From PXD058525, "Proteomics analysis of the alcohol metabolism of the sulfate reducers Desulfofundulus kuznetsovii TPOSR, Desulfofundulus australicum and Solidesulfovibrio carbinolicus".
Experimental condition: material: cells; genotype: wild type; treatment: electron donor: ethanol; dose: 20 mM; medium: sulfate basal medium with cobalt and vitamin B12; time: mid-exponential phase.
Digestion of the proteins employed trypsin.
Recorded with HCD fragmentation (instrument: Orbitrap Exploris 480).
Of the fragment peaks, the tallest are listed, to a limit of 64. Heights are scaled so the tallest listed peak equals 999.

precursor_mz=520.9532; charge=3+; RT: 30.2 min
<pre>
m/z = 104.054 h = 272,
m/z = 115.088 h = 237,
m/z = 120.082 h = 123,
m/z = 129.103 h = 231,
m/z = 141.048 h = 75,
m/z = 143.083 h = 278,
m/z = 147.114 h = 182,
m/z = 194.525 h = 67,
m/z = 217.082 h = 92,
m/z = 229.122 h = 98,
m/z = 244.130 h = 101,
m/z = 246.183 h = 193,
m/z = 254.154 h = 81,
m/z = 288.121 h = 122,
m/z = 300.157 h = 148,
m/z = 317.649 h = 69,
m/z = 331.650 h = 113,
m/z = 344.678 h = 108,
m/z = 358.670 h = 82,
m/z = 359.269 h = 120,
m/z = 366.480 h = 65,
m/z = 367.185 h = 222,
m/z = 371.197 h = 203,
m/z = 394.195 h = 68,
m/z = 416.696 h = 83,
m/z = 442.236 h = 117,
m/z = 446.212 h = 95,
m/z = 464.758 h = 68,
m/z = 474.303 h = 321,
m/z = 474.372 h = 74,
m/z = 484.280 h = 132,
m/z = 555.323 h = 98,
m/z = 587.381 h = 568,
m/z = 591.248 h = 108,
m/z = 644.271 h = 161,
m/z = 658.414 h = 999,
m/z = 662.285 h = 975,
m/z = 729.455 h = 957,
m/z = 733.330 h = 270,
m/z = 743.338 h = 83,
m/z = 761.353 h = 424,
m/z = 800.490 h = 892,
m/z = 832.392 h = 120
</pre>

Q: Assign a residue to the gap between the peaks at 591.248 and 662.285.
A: For a gap of 71.037, the match is alanine (A), with residue mass 71.037.

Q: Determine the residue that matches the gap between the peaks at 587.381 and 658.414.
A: The gap amounts to 71.033; the matching residue is alanine (A) at residue mass 71.037.

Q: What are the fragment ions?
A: 658.414 = y6 | 662.285 = b6 | 729.455 = y7 | 800.490 = y8 | 587.381 = y5 | 761.353 = b7 | 143.083 = AA internal | 104.054 = M immonium | 115.088 = AA-CO internal | 129.103 = y1-H2O | 371.197 = EAVA internal | 246.183 = y2 | 147.114 = y1 | 644.271 = b6-H2O | 300.157 = EAV internal | 288.121 = SEA internal | 359.269 = y3 | 832.392 = b8 | 331.650 = b6 2+ | 591.248 = b5 | 244.130 = DK internal | 217.082 = SE internal | 743.338 = b7-H2O | 416.696 = b8 2+

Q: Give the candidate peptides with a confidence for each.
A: MDKSEAVAAALDIVK (prob. 99%)